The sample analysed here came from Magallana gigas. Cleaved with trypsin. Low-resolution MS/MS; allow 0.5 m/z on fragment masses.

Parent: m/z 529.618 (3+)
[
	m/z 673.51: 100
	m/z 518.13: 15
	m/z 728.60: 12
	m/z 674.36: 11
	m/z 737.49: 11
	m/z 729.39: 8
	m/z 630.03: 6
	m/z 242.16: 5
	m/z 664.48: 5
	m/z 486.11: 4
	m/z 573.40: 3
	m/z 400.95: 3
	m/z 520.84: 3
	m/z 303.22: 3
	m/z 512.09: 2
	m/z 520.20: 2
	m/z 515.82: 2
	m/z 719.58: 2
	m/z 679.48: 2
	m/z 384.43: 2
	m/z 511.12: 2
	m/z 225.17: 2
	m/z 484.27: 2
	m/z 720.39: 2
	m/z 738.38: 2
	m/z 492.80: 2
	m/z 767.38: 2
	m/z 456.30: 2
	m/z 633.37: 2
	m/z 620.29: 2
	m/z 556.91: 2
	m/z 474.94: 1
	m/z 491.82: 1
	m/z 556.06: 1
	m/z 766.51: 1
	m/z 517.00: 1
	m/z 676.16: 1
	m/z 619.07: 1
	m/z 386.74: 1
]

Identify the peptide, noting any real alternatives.
IQSLDQLLEEDKR - firm

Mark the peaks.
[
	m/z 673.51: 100 y11²⁺
	m/z 518.13: 15 ?
	m/z 728.60: 12 y12-H2O²⁺
	m/z 674.36: 11 ?
	m/z 737.49: 11 y12²⁺
	m/z 729.39: 8 ?
	m/z 630.03: 6 y10²⁺
	m/z 242.16: 5 b2
	m/z 664.48: 5 y11-H2O²⁺
	m/z 486.11: 4 ?
	m/z 573.40: 3 y9²⁺
	m/z 400.95: 3 ?
	m/z 520.84: 3 b9²⁺
	m/z 303.22: 3 y2
	m/z 512.09: 2 ?
	m/z 520.20: 2 ?
	m/z 515.82: 2 y8²⁺
	m/z 719.58: 2 ?
	m/z 679.48: 2 ?
	m/z 384.43: 2 ?
	m/z 511.12: 2 ?
	m/z 225.17: 2 ?
	m/z 484.27: 2 ?
	m/z 720.39: 2 ?
	m/z 738.38: 2 ?
	m/z 492.80: 2 ?
	m/z 767.38: 2 ?
	m/z 456.30: 2 ?
	m/z 633.37: 2 ?
	m/z 620.29: 2 ?
	m/z 556.91: 2 ?
	m/z 474.94: 1 ?
	m/z 491.82: 1 ?
	m/z 556.06: 1 ?
	m/z 766.51: 1 ?
	m/z 517.00: 1 ?
	m/z 676.16: 1 ?
	m/z 619.07: 1 ?
	m/z 386.74: 1 ?
]

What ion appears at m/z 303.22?
The peak at m/z 303.22 is y2: the last 2 residues (KR), charge 1+.

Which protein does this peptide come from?
Tyrosine-protein kinase (A0A8W8IY10), residues 31 to 43; it is shared, with other genes numbering 1.

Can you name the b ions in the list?
b2 and b9.

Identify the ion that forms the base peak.
Assignment for m/z 673.51: y11²⁺, i.e. the last 11 residues (SLDQLLEEDKR), charge 2+.